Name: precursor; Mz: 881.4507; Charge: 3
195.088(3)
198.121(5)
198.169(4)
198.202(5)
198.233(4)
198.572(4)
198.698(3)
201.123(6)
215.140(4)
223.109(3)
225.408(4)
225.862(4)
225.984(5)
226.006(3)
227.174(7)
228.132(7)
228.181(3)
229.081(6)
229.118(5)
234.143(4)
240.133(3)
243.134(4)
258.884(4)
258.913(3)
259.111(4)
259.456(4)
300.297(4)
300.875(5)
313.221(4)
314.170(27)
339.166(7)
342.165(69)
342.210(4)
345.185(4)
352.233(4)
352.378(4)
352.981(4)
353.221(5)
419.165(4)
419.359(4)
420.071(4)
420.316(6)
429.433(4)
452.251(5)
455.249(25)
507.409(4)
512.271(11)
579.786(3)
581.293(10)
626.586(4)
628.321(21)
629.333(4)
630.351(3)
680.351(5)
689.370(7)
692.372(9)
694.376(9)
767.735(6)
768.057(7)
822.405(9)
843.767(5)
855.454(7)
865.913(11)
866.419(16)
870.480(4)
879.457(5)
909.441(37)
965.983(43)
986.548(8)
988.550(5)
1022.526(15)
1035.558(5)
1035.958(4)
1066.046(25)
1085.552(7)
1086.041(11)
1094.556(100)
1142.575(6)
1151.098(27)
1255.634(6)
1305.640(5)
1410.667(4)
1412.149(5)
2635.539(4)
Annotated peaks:
m/z 689.370: y5
m/z 345.185: y5++
m/z 579.786: y10++
m/z 1255.634: y11 +P
m/z 628.321: y11++
m/z 692.372: y12++ +K
m/z 822.405: y14++ +ME
m/z 865.913: y15++ +S
m/z 909.441: y16++ +S
m/z 965.983: y17++ +L
m/z 1022.526: y18++ +I
m/z 1066.046: y19++ +S
m/z 1094.556: y20++ +G
m/z 1151.098: y21++ +L
m/z 767.735: y21+++
m/z 843.767: y23+++ +DL
m/z 229.081: b2 +[Acetyl]-AD
m/z 342.165: b3 +L
m/z 455.249: b4 +L
m/z 512.271: b5 +G
m/z 1085.552: y20-H2O++
m/z 1086.041: y20-NH3++
m/z 1142.575: y21-NH3++
m/z 581.293: b6-H2O
m/z 694.376: b7-H2O
m/z 314.170: a3
m/z 201.123: SI internal
m/z 227.174: LL internal
m/z 229.118: DL internal
m/z 452.251: EKPP internal
m/z 866.419: y15++ iso1
Assignment: [Acetyl]-ADLLGSILSSMEKPPSLGDQETRR (confident)
Calculated monoisotopic mass: 2641.3381 Da
Matched intensity: 70%
Bond coverage: 14 of 23
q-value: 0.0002
Order not shown by the fragments: M11-E12, P15-D19, Q20-R24

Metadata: Sample source (organism): Homo sapiens. Experimental condition: strain: HEK293; material: cell lysate; extract: GFP-Trap affinity pull-down. Digested with trypsin. The instrument in this experiment was Q Exactive HF-X; ions were fragmented by HCD.